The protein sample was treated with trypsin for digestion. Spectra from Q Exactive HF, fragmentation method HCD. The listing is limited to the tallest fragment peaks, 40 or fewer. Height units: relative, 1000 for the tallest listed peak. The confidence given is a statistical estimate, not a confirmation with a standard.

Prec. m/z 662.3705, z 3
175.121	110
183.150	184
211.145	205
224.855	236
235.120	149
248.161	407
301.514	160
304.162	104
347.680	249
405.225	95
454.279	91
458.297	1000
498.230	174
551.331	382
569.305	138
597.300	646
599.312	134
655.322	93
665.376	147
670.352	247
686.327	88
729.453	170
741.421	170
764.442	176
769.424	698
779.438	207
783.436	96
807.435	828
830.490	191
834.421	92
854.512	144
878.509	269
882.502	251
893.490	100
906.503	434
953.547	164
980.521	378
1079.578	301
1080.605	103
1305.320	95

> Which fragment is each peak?
347.680 = b6++ | 405.225 = PHAV internal | 454.279 = y4+ | 498.230 = b4+ | 551.331 = y5+ | 569.305 = a5+ | 597.300 = b5+ | 665.376 = y6+ | 764.442 = y7+ | 779.438 = a7+ | 807.435 = b7+ | 878.509 = a8+ | 893.490 = y8+ | 906.503 = b8+ | 980.521 = y9+ | 1079.578 = y10+

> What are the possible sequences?
RDPEVPLVVSEVNPHAVK
Reliability: 90%